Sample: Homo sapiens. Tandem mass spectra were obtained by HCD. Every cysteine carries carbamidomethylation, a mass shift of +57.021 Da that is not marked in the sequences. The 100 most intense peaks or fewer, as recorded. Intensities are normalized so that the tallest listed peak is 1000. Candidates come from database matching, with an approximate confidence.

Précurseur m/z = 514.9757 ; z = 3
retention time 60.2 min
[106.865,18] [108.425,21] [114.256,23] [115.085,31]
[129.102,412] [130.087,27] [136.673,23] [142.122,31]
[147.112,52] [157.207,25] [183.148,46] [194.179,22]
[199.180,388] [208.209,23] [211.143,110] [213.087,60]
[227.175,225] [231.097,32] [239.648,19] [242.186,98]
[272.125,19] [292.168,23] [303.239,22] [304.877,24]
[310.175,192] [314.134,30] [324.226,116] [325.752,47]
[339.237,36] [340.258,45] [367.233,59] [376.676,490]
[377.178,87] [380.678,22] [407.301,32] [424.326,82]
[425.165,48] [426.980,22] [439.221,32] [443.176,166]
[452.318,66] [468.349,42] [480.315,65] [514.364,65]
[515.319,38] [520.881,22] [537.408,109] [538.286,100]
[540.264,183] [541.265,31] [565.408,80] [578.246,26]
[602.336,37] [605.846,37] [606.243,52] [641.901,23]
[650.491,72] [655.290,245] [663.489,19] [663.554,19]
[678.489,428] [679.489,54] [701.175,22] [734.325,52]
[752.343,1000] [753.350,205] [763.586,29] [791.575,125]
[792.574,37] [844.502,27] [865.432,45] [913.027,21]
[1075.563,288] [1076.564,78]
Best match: LLLKPLLPDTEYK
ID confidence: 0.99
Next best: none
Molecular formula: C74H123N15O20; Mass error: -1.0 ppm; Intensity explained: 83%; From protein: Collagen alpha-1(XIV) chain (COL14A1, Q05707); Location: 793-805
Peak labels:
y1-H2O 129.102
y1-NH3 130.087
y1 147.112
int. PL-CO 183.148
a2 199.180
int. PL 211.143
int. PD 213.087
b2 227.175
int. TE 231.097
int. LK 242.186
y2 310.175
int. PDT 314.134
int. PLL 324.226
int. LKP 339.237
b3 340.258
y6(2+) 376.676
y6(2+) isotope 377.178
y3 439.221
int. PDTE 443.176
b4 468.349
a5 537.408
y9(2+) 538.286
y4 540.264
y4 isotope 541.265
b5 565.408
y10(2+) 602.336
int. PDTEY 606.243
a6 650.491
y5 655.290
b6 678.489
b6 isotope 679.489
y6 752.343
y6 isotope 753.350
b7 791.575
b7 isotope 792.574
y7 865.432
y9 1075.563
y9 isotope 1076.564